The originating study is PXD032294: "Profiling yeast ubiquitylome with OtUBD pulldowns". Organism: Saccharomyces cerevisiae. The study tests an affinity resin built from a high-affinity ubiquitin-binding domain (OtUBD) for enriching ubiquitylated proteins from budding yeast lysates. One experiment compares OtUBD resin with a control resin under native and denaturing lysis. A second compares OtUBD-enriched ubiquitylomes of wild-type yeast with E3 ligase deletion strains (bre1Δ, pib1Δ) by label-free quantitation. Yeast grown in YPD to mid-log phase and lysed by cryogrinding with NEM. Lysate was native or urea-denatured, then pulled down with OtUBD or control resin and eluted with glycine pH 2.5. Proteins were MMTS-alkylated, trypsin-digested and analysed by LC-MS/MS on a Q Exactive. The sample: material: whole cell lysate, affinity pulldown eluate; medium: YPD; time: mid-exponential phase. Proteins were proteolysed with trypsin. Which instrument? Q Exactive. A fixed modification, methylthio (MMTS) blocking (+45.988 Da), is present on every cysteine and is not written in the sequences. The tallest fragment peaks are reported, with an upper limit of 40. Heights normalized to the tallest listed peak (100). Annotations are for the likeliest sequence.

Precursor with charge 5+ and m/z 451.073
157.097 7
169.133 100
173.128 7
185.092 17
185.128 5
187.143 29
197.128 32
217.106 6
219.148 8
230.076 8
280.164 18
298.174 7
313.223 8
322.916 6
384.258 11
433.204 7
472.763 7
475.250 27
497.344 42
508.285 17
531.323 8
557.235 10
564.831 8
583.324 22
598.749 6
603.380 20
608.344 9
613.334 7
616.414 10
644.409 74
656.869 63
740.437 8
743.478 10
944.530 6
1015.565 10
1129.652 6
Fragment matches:
  603.38 y5
  740.44 y6
  944.53 y8
  472.76 y8++
  1015.57 y9
  508.29 y9++
  564.83 y10++
  608.34 y11++
  656.87 y12++
  313.22 b3
  384.26 b4
  497.34 b5
  644.41 b6
  743.48 b7
  616.41 a6
  157.10 int. PS-CO
  169.13 int. VP-CO
  185.09 int. PS
  185.13 int. AL
  197.13 int. VP
  280.16 int. PSL-H2O
  298.17 int. PSL
Candidates, best first:
  KALAIFVPVPSLAGFHKVQTK (confident)
Modified residues: none; Matched intensity: 76%; Bonds covered: 12 of 20; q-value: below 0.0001; Protein: Small ribosomal subunit protein eS7A (RPS7A, P26786); Observed mass: 2250.329 Da; Residues whose order the peaks leave open: K1-L3, P8-V9, G14-F15, K17-K21